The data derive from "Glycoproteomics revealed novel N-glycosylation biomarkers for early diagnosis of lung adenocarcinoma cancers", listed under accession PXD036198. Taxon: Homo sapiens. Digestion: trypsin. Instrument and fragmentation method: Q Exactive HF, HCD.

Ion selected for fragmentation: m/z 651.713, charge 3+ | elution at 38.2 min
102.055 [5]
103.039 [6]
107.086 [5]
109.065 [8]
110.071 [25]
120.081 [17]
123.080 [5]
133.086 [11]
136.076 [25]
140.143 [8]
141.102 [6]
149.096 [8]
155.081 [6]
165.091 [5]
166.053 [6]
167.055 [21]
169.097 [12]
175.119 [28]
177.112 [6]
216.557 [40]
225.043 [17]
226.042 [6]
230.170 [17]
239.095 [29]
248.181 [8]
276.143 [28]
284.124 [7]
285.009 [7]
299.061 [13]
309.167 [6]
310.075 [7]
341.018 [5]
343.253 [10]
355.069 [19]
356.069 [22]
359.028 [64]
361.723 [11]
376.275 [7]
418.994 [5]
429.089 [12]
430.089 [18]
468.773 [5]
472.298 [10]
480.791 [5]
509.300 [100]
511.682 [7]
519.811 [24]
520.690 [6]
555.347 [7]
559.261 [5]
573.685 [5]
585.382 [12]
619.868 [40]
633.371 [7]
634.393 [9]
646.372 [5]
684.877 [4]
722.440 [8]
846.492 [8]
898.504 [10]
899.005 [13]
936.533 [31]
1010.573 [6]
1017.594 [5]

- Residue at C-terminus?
  R = arginine.

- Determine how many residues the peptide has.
  15 residues long.

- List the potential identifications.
  (tmt)-LELHVDGPPPRPQLR (confidence 99%)

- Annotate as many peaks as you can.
  102.055 immonium E; 110.071 immonium H; 175.119 y1; 230.170 whole tag; 343.253 b1; 361.723 b4(2+); 468.773 b6(2+); 472.298 b2; 480.791 y8(2+); 509.300 y9(2+); 585.382 b3; 684.877 y12(2+); 722.440 b4; 846.492 y7-NH3; 936.533 b6; 1017.594 y9

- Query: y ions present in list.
  y1, y8, y9 and y12.

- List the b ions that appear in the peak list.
  b1, b2, b3, b4 and b6.

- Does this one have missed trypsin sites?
  Zero missed sites.

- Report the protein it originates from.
  Alpha-1B-glycoprotein (A1BG, P04217), residues 392 to 406.